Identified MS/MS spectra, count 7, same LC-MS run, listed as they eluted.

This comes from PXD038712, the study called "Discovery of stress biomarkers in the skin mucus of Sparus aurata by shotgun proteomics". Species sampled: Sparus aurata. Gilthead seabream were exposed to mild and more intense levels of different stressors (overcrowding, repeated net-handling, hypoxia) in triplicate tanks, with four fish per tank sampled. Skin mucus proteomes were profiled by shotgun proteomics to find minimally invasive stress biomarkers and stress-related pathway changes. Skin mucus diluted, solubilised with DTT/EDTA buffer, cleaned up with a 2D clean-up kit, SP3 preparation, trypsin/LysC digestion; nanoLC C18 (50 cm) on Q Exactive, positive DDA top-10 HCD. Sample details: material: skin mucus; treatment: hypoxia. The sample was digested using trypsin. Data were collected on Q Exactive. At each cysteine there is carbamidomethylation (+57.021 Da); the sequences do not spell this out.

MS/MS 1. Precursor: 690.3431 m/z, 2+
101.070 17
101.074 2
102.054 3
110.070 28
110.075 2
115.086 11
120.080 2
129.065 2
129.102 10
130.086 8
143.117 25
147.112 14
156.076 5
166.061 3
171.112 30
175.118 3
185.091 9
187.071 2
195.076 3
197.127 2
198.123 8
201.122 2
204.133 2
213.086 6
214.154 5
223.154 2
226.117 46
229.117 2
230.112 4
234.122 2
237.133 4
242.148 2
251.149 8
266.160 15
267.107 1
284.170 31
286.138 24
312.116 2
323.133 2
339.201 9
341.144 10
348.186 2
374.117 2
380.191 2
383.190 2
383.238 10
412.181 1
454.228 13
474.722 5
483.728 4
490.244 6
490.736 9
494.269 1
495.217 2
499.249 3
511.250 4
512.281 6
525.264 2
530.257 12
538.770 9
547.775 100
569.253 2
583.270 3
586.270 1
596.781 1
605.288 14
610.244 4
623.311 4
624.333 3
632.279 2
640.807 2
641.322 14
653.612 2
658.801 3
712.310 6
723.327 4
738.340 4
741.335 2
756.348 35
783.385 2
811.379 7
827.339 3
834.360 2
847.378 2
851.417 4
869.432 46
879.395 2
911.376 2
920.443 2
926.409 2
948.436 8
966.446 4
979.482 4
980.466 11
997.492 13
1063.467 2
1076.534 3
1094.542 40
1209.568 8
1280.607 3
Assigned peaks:
147.112 y1
284.170 y2
383.238 y3
512.281 y4
641.322 y5
756.348 y6
869.432 y7
997.492 y8
499.249 y8++
1094.542 y9
547.775 y9++
1209.568 y10
605.288 y10++
1280.607 y11
640.807 y11++
171.112 b2
286.138 b3
383.190 b4
511.250 b5
624.333 b6
129.102 y1-H2O
130.086 y1-NH3
266.160 y2-H2O
494.269 y4-H2O
623.311 y5-H2O
738.340 y6-H2O
851.417 y7-H2O
979.482 y8-H2O
980.466 y8-NH3
490.244 y8-H2O++
490.736 y8-NH3++
1076.534 y9-H2O
538.770 y9-H2O++
596.781 y10-NH3++
143.117 a2
185.091 DP-CO internal
187.071 AD internal
198.123 PQ-CO internal
201.122 LD-CO internal
213.086 DP internal
214.154 QL-CO internal
226.117 PQ internal
229.117 LD internal
237.133 VH internal
242.148 QL internal
339.201 PQL internal
341.144 DPQ internal
374.117 DEE internal
412.181 ADPQ internal
454.228 DPQL internal
495.217 EEVH internal
583.270 PQLDE internal
712.310 PQLDEE internal
101.070 immonium Q
102.054 immonium E
110.070 immonium H
Candidate sequences:
- VADPQLDEEVHK	0.99
Modified residues: none; Taxon: Sparus aurata; Precursor neutral mass: 1378.672 Da; Order taken from the database: none

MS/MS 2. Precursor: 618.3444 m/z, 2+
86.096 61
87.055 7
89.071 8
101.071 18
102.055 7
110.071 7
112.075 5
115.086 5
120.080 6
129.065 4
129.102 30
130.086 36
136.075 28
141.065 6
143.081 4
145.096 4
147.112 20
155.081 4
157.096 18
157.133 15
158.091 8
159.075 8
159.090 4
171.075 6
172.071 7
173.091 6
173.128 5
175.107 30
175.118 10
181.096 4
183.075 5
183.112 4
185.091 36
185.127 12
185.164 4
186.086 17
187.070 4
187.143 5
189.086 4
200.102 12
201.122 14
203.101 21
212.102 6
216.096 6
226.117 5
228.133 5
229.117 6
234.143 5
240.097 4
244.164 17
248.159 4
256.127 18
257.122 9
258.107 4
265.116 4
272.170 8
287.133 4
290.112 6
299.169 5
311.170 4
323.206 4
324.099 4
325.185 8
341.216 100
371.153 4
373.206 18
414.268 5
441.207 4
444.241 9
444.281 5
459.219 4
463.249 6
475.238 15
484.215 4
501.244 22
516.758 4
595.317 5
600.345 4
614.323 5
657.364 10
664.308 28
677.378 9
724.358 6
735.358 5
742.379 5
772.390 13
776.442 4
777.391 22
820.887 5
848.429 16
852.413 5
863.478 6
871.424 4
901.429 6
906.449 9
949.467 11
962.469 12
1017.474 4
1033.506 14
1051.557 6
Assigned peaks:
147.112 y1
248.159 y2
463.249 y4
677.378 y6
776.442 y7
863.478 y8
1051.557 y10
185.127 b2
373.206 b4
129.102 y1-H2O
130.086 y1-NH3
157.133 a2
244.164 a3
86.096 immonium L/I
87.055 immonium N
Candidate sequences:
- LASTSVTLTNTK	0.99
Modified residues: none; Taxon: Sparus aurata; Precursor neutral mass: 1234.674 Da; Order taken from the database: L1-A2, S3-T4, T7-L8, T9-N10
Looks chimeric with: TTANAIYCPPK, charge 2, m/z 618.31; its peaks: b2 203.101, y3 341.216, b5 459.219, y4 501.244, y5 664.308, b7 735.358, y6 777.391, y7 848.429, y8 962.469, y9 1033.506

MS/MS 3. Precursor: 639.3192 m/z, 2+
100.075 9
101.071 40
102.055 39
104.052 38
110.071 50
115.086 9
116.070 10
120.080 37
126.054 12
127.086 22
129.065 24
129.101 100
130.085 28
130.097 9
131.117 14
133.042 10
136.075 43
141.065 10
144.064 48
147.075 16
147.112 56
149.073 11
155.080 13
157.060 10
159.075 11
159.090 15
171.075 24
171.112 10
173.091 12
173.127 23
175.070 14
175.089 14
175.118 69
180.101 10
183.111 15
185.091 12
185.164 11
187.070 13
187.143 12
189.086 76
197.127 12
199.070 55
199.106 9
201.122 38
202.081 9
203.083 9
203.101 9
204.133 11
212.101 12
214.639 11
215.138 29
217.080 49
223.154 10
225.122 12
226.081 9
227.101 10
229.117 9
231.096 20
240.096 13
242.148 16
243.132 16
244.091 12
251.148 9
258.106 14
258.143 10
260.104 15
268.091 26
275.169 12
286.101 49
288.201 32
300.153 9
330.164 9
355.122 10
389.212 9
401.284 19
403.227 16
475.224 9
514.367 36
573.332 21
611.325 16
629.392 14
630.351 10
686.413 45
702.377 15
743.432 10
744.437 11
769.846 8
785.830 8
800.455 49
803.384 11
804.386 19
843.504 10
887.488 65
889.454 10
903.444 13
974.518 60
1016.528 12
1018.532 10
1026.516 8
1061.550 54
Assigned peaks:
175.118 y1
288.201 y2
401.284 y3
514.367 y4
629.392 y5
686.413 y6
800.455 y7
887.488 y8
974.518 y9
1061.550 y10
217.080 b2
199.070 b2-H2O
286.101 b3-H2O
189.086 a2
Candidate sequences:
- DTSSSNGDLLLR	0.99
Modified residues: none; Taxon: Sparus aurata; Precursor neutral mass: 1276.624 Da; Order taken from the database: D1-T2
Looks chimeric with: AMTEVLLQNGAK, charge 2, m/z 637.85; its peaks: y1 147.112, b2 203.083, y3 275.169, y4 389.212, y6 630.351, y7 743.432

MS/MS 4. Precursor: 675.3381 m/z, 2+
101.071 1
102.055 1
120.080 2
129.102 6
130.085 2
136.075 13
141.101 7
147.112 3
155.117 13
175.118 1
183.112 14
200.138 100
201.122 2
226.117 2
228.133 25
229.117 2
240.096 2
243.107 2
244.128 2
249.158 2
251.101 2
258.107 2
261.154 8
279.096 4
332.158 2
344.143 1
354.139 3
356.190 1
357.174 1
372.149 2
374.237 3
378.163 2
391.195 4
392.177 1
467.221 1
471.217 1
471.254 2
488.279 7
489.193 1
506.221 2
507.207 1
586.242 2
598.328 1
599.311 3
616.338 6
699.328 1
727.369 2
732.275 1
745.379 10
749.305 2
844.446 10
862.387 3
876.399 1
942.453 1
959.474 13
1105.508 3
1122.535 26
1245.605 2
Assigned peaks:
147.112 y1
261.154 y2
374.237 y3
488.279 y4
616.338 y5
745.379 y6
844.446 y7
959.474 y8
1122.535 y9
228.133 b2
391.195 b3
506.221 b4
862.387 b7
129.102 y1-H2O
130.085 y1-NH3
244.128 y2-NH3
471.254 y4-NH3
599.311 y5-NH3
727.369 y6-H2O
942.453 y8-NH3
1105.508 y9-NH3
489.193 b4-NH3
200.138 a2
201.122 VE-CO internal
229.117 VE internal
240.096 EQ-H2O internal
243.107 QN internal
251.101 YD-CO internal
258.107 EQ internal
279.096 YD internal
344.143 DVE internal
354.139 EQN-H2O internal
356.190 QNL internal
357.174 VEQ internal
372.149 EQN internal
378.163 YDV internal
392.177 IYD internal
471.217 VEQN internal
507.207 YDVE internal
101.071 immonium Q
102.055 immonium E
136.075 immonium Y
Candidate sequences:
- NIYDVEQNLNK	0.99
Modified residues: none; Taxon: Sparus aurata; Precursor neutral mass: 1348.662 Da; Order taken from the database: N1-I2

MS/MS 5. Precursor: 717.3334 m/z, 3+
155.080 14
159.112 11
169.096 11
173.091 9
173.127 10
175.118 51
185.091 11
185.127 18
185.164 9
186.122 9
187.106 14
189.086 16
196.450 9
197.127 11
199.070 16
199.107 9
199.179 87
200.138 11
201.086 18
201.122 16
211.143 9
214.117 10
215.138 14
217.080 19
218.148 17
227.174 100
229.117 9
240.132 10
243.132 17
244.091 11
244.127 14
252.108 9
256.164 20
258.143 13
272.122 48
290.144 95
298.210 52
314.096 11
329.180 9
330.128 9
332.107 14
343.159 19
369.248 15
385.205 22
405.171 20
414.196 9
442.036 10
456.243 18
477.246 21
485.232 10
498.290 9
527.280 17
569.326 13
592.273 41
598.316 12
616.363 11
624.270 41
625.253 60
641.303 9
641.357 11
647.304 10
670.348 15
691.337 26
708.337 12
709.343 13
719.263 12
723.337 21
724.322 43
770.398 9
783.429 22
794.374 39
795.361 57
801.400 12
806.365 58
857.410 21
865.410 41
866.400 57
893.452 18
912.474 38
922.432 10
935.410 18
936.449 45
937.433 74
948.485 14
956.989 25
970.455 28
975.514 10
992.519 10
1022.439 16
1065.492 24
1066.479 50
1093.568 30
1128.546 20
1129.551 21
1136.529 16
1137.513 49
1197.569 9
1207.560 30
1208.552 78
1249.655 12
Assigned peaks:
218.148 y2
477.246 y4
592.273 y5
691.337 y6
806.365 y7
935.410 y8
1022.439 y9
272.122 b3
385.205 b4
670.348 b6
783.429 b7
912.474 b8
1128.546 b10
200.138 y2-H2O
201.122 y2-NH3
329.180 y3-NH3
1197.569 b11-H2O
244.127 a3
1129.551 b10 M+1
Candidate sequences:
- AAELREIETDSEDVDMQAK	0.99
Modified residues: none; Taxon: Sparus aurata; Precursor neutral mass: 2148.978 Da; Order taken from the database: A1-E3, R5-E6, T9-D10, M16-Q17, A18-K19

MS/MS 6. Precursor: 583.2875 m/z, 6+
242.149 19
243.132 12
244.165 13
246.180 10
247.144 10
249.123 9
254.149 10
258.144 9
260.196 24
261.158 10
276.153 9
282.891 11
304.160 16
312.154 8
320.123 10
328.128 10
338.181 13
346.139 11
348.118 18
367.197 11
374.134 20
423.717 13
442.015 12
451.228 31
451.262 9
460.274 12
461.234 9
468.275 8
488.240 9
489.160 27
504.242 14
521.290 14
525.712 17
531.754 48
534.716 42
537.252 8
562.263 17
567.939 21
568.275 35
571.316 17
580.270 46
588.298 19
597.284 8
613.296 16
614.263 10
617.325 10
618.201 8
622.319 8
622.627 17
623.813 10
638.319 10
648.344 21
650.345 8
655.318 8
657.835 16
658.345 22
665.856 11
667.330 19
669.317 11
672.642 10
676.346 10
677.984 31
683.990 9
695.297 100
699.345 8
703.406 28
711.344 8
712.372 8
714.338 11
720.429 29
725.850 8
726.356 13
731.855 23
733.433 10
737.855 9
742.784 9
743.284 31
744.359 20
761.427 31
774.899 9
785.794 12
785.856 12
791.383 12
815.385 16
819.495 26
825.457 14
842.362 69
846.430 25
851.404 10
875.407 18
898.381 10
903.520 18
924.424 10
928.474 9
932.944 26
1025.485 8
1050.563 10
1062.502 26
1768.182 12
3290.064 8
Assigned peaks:
260.196 y2
521.290 y5
658.345 y6
846.430 y8
423.717 y8++
488.240 y9++
588.298 y11++
623.813 y12++
667.330 y13++
1062.502 b9
531.754 b9++
669.317 b11++
725.850 b12++
851.404 b14++
567.939 b14+++
932.944 b15++
924.424 b15-NH3++
568.275 b14+++ M+1
726.356 b12++ M+1
Candidate sequences:
- KLSHTEDHNQFLHNYPSLSALSESTHSSSIK	0.90
Modified residues: none; Precursor neutral mass: 3493.681 Da; Order taken from the database: K1-N9, Q10-F11, H13-N14, P16-L18, L21-S22, S24-T25, I30-K31

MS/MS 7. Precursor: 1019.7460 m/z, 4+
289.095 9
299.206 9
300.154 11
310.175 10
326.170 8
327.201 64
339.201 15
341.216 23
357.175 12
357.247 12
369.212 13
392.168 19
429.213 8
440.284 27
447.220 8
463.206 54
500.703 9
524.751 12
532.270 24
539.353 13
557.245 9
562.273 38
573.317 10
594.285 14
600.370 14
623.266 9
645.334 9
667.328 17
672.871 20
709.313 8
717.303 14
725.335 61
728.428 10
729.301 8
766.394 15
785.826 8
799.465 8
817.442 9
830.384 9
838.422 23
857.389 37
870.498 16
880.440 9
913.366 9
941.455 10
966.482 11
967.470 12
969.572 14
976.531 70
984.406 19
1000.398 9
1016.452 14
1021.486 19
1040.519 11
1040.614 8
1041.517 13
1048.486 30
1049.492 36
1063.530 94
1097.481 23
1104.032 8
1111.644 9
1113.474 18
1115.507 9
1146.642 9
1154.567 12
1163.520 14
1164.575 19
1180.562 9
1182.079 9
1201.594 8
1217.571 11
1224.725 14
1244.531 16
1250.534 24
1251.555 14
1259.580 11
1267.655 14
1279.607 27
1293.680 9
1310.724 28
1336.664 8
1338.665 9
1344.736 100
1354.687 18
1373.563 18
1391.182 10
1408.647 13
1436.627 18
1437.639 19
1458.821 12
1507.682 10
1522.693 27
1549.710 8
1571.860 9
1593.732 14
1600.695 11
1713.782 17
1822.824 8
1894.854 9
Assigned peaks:
392.168 y3
463.206 y4
562.273 y5
725.335 y6
838.422 y7
966.482 y8
1063.530 y9
532.270 y9++
1164.575 y10
1279.607 y11
1408.647 y12
1522.693 y13
1593.732 y14
327.201 b3
440.284 b4
539.353 b5
1040.519 b9
1154.567 b10
1267.655 b11
1354.687 b12
310.175 b3-NH3
766.394 b7-NH3
1336.664 b12-H2O
299.206 a3
289.095 ACG internal
300.154 IAD internal
339.201 PQL internal
357.175 ENL internal
429.213 SPIM internal
717.303 PIMSCQ internal
1041.517 b9 M+1
Candidate sequences:
- NLVLVDEQENLSPIMSCQIADLANEDTPQLYVACGR	0.90
Modified residues: only the fixed ones; Taxon: Sparus aurata; Precursor neutral mass: 4074.955 Da; Order taken from the database: N1-V3, D6-E9, P13-L22, C34-R36